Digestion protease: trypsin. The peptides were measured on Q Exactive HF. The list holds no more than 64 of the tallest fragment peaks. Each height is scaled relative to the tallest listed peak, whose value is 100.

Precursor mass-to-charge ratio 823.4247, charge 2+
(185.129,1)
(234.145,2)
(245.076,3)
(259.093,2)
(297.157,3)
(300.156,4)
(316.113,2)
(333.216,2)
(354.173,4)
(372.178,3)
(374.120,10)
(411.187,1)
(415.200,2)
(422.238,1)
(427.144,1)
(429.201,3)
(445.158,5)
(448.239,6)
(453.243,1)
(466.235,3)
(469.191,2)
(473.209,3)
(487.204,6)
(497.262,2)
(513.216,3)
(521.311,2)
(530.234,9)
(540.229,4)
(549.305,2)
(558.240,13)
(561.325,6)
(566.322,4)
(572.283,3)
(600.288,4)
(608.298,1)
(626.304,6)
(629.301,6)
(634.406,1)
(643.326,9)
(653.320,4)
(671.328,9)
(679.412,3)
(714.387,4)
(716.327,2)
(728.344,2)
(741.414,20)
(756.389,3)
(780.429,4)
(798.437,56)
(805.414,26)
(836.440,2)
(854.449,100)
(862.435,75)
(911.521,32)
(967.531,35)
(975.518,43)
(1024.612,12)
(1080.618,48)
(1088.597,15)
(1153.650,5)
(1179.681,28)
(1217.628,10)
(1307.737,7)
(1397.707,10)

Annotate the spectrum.
b2 185.129
y2 234.145
b3 300.156
internal-ADE 316.113
y3 333.216
internal-EEL 372.178
internal-DEE 374.120
b4-H2O 411.187
internal-LGPM(+15.99) 415.200
b4 429.201
internal-ADEE 445.158
y4 448.239
internal-PM(+15.99)LD 473.209
internal-DEEL 487.204
b5-H2O 540.229
b5 558.240
y5 561.325
a6 643.326
b6-H2O 653.320
b6 671.328
y7-CH4SO 741.414
y8-CH4SO 798.437
y7 805.414
y8 862.435
y9-CH4SO 911.521
y9 975.518
y10 1088.597
y11-CH4SO 1153.650

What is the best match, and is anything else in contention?
LADEELLGPM(+15.99)LDVSK
Certainty: firm, 99%

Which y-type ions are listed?
y2, y3, y4, y5, y7, y8, y9 and y10.

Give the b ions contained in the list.
b2, b3, b4, b5 and b6.

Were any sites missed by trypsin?
Zero missed sites.

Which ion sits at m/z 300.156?
mz=300.156; ion=b3; description=the first 3 residues (LAD), charge 1+